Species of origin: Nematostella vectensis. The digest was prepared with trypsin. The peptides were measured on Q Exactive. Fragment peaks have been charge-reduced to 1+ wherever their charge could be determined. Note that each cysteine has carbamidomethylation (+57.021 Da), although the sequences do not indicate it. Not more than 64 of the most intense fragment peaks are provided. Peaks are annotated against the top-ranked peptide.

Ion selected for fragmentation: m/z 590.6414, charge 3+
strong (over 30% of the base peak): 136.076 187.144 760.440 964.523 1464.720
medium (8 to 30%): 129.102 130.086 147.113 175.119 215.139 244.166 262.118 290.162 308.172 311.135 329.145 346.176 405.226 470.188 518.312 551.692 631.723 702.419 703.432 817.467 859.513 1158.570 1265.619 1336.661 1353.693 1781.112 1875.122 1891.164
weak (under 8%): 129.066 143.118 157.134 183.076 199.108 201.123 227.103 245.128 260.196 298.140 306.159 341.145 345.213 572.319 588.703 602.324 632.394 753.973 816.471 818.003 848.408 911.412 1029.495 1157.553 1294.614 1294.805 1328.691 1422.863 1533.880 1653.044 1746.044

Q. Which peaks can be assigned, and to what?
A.
- y_1 +R, 175.12
- y_2 +M, 306.16
- y_3 +V, 405.23
- y_4 +L, 518.31
- y_6 +EL, 760.44
- y_7 +V, 859.51
- y_11, 1328.69
- b_3 +EAQ, 329.15
- b_8, 911.41
- b_2-H2O, 183.08
- b_3-H2O, 311.14

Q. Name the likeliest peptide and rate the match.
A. EAQIPENEVELLVMR (almost certain, 99%)

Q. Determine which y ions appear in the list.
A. y1, y2, y3, y4, y6, y7 and y11.

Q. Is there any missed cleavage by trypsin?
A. Count: 0.